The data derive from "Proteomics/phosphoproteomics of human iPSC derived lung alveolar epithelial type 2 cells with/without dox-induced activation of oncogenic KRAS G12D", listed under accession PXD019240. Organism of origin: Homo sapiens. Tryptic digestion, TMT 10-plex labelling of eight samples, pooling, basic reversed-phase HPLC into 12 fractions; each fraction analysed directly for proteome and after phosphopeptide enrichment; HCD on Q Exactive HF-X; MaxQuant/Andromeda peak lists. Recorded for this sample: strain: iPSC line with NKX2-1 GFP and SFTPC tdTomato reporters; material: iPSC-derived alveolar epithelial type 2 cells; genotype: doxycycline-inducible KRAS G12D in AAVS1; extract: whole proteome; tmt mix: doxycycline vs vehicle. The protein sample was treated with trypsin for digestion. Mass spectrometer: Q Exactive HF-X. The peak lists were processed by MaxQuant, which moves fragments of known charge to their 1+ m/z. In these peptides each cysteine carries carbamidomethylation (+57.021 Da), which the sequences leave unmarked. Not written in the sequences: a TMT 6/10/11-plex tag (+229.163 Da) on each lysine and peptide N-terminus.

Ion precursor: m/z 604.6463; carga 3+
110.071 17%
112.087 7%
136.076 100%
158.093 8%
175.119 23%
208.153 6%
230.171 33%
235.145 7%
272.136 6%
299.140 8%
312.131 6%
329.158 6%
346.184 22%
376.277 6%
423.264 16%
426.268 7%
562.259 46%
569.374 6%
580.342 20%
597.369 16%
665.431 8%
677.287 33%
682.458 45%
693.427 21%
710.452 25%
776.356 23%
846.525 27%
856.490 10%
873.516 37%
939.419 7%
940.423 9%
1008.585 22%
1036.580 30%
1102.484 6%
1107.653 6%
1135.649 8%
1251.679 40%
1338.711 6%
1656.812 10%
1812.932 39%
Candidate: RGPGLYYVDSEGNR - near certain, 99%
PTMs: only the fixed ones | Molecular formula: C76[13C]4H123N22[15N]O25 | Error: +0.3 ppm | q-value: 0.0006 | Source protein: Proteasome subunit beta type-5 (PSMB5, P28074) | Location: 166-179 | Taxon: Homo sapiens | Measured neutral mass: 1810.917 Da | Order taken from the database: R1-G4, S10-E11, G12-N13
Ion assignments:
175.119 y1
346.184 y3
562.259 y5
677.287 y6
776.356 y7
939.419 y8
1102.484 y9
597.369 b4
710.452 b5
873.516 b6
1036.580 b7
1135.649 b8
158.093 y1-NH3
272.136 y2-NH3
329.158 y3-NH3
426.268 b2-NH3
580.342 b4-NH3
693.427 b5-NH3
856.490 b6-NH3
569.374 a4
682.458 a5
1008.585 a7
1107.653 a8
112.087 immonium R-NH3
136.076 immonium Y
230.171 whole tag